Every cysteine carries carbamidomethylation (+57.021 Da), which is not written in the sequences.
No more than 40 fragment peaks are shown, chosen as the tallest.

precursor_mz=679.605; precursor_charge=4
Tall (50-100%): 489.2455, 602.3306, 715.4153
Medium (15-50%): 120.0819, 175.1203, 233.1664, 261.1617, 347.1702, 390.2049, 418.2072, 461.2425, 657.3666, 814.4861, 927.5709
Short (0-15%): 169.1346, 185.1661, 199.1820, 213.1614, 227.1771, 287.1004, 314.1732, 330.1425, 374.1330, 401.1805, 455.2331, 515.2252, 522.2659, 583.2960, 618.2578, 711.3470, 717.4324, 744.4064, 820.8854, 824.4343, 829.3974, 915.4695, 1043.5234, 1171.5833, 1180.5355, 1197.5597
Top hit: FLEAPVSGNQQLSNDGMLVILAAGDR [firm, 99%]
PTMs: none
Calculated monoisotopic mass: 2714.3698 Da
Matched intensity: 88%
Observed mass: 2714.391 Da
Ions assigned: imm(F) = 120.0819, y1 = 175.1203, internal LV-CO = 185.1661, internal IL-CO = 199.1820, internal LV = 213.1614, internal IL = 227.1771, a2 = 233.1664, b2 = 261.1617, internal NDG = 287.1004, internal LEA = 314.1732, y3-NH3 = 330.1425, y3 = 347.1702, internal SNDG = 374.1330, b3 = 390.2049, y4-NH3 = 401.1805, y4 = 418.2072, b4 = 461.2425, y5 = 489.2455, y6 = 602.3306, b6 = 657.3666, y7 = 715.4153, y8 = 814.4861, b9 = 915.4695, y9 = 927.5709, b10 = 1043.5234, b11 = 1171.5833

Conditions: Taxonomy: Homo sapiens. The digestion used trypsin. Fragmentation type: HCD.